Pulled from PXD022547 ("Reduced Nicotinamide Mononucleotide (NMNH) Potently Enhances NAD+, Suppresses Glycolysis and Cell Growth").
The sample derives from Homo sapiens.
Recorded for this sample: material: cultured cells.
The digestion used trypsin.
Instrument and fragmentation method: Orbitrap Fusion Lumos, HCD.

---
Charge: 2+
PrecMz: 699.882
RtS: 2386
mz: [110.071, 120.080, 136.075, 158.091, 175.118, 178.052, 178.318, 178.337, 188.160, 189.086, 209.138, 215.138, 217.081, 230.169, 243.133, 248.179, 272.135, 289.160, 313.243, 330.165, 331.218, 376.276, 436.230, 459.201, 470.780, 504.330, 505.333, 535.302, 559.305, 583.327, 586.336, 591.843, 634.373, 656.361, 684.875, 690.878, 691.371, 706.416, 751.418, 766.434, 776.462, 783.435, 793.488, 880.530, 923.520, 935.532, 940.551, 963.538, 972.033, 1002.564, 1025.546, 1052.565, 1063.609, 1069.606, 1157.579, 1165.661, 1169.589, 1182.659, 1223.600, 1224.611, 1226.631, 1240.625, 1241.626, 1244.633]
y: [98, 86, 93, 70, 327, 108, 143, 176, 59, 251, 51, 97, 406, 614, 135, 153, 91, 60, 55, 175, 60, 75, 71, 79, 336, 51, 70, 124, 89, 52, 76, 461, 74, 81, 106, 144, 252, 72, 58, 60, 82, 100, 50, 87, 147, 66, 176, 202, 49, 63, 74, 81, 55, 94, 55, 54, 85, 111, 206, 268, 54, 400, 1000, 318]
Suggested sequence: SELEFK[TMT6plex]FNR
How sure: 0.99
Mods: a TMT 6/10/11-plex tag on K6; Calculated mass: 1397.7506 Da; Intensity explained: 53%; Bonds covered: 8 of 8; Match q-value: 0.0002; Organism: Homo sapiens
Peak identities: y1 175.118, y2 289.160, y3 436.230, y4 793.488, y5 940.551, y5++ 470.780, y6 1069.606, y6++ 535.302, y7++ 591.843, y8++ 656.361, b2 217.081, b3 330.165, b4 459.201, b6 963.538, y1-NH3 158.091, y2-NH3 272.135, y4-NH3 776.462, y5-NH3 923.520, y6-NH3 1052.565, y7-NH3 1165.661, y7-NH3++ 583.327, a2 189.086, a6 935.532, p-H2O++ 690.878, p-NH3++ 691.371, internal-EL-CO 215.138, internal-EL 243.133, internal-FK[TMT6plex] 505.333, internal-EFK[TMT6plex] 634.373, immonium F 120.080, intact tag 230.169